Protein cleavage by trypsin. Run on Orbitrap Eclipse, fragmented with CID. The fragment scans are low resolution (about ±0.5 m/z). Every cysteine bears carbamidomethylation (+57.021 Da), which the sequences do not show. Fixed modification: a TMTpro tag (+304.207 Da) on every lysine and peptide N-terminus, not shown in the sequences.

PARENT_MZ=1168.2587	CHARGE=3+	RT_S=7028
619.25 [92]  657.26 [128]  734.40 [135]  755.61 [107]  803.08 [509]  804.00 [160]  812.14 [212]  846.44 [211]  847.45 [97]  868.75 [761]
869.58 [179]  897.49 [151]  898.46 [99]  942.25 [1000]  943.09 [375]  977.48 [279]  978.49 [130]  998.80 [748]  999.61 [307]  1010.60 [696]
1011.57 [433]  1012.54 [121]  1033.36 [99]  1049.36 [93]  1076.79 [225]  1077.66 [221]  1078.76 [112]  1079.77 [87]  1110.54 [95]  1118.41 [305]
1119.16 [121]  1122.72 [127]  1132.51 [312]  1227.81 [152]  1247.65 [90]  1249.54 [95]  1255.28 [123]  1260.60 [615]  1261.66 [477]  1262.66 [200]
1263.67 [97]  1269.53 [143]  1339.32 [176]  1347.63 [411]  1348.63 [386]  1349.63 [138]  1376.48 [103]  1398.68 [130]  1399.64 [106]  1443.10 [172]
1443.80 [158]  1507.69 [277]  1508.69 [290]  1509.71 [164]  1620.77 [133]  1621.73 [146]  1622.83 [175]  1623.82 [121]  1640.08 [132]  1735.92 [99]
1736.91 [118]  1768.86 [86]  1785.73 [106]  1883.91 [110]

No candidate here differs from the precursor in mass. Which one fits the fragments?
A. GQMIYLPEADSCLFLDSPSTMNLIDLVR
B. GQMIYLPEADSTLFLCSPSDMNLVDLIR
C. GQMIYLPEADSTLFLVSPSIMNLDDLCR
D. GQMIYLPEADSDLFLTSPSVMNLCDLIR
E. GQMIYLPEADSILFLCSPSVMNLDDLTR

Result: E, GQMIYLPEADSILFLCSPSVMNLDDLTR. How many b and y ions does each candidate match? 5 for A, 5 for B, 6 for C, 5 for D and 14 for E.

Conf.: 0.99
Identified fragments: 619.25 -> y5; 734.40 -> b4; 846.44 -> y7; 847.45 -> y7 iso1; 897.49 -> b5; 898.46 -> b5 iso1; 942.25 -> b14 2+; 977.48 -> y8; 978.49 -> y8 iso1; 998.80 -> b15 2+; 1010.60 -> b6; 1011.57 -> b6 iso1; 1260.60 -> y11; 1261.66 -> y11 iso1; 1347.63 -> y12; 1348.63 -> y12 iso1; 1507.69 -> y13; 1508.69 -> y13 iso1; 1620.77 -> y14; 1621.73 -> y14 iso1; 1622.83 -> b12; 1623.82 -> b12 iso1; 1735.92 -> b13; 1736.91 -> b13 iso1